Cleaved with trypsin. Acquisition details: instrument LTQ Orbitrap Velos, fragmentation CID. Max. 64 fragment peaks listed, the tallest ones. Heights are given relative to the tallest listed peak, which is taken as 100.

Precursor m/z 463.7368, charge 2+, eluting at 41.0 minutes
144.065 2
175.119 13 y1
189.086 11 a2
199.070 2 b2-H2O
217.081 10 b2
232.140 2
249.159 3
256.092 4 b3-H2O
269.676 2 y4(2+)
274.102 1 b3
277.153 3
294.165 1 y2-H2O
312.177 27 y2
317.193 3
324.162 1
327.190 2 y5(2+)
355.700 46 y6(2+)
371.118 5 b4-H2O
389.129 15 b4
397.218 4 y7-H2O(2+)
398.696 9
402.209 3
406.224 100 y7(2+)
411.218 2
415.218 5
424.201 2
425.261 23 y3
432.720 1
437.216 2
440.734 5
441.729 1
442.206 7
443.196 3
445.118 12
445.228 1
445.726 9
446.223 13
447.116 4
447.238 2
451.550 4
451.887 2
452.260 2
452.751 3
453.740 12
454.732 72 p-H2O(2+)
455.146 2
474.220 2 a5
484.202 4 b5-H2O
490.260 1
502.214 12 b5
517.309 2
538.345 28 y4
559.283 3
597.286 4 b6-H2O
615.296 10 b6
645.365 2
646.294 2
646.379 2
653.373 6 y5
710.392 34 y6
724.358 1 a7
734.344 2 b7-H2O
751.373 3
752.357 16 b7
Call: DTGDILHR (50%); or DTGDLLHR (50%)
The I/L forms fit the peaks equally well.
Measured neutral mass: 925.459 Da